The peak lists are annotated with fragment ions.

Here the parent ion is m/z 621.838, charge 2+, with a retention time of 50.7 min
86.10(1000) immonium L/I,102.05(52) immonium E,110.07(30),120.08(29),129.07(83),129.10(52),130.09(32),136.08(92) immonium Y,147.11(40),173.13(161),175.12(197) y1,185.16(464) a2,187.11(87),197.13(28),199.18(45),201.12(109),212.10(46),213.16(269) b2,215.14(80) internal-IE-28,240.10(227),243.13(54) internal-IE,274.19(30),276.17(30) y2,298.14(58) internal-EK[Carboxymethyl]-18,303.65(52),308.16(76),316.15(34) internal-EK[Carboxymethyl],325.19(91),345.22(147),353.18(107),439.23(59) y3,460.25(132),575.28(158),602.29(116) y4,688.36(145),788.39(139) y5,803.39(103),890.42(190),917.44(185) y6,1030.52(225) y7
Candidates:
1. VIIEK[Carboxymethyl]YYTR | 60%
2. VLIEK[Carboxymethyl]YYTR | 10%

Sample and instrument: Species listed for the study: Caenorhabditis elegans and Homo sapiens. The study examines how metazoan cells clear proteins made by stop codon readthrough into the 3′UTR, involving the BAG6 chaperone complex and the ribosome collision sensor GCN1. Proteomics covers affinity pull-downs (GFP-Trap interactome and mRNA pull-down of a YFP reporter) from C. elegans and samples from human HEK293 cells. The protease used was trypsin. Mass spectrometer: Q Exactive HF. Fragmentation method: HCD.